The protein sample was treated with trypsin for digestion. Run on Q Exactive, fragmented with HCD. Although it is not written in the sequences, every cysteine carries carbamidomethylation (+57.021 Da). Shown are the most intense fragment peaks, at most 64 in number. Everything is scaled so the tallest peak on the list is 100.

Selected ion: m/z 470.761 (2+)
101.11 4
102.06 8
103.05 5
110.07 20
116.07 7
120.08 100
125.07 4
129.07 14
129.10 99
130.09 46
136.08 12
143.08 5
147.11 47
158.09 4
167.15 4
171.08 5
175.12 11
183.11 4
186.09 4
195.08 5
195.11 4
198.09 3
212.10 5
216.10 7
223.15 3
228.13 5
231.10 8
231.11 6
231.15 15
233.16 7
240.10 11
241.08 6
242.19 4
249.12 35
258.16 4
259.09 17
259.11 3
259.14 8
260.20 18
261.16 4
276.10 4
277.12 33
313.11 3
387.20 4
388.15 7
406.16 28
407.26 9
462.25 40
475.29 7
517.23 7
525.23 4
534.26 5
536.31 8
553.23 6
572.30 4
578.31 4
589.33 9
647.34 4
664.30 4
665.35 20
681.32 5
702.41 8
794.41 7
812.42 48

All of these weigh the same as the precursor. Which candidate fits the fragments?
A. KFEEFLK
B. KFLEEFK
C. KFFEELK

It's A: KFEEFLK.

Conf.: almost certain
Peak identities:
a1	101.11
Imm-E	102.06
Imm-F	120.08
y1-H2O	129.10
y1-NH3	130.09
y1	147.11
EE-CO internal	231.10
FL-CO internal	233.16
EE-H2O internal	241.08
y2-H2O	242.19
FE-CO internal	249.12
b2-H2O	258.16
EE internal	259.09
FE-H2O internal	259.11
b2-NH3	259.14
y2	260.20
FL internal	261.16
FE internal	277.12
b3-H2O	387.20
FEE-H2O internal	388.15
FEE internal	406.16
y3	407.26
parent-NH3++	462.25
b4-NH3	517.23
b4	534.26
y4	536.31
FEEF internal	553.23
y5-H2O	647.34
b5-NH3	664.30
y5	665.35
b5	681.32
b6	794.41
y6	812.42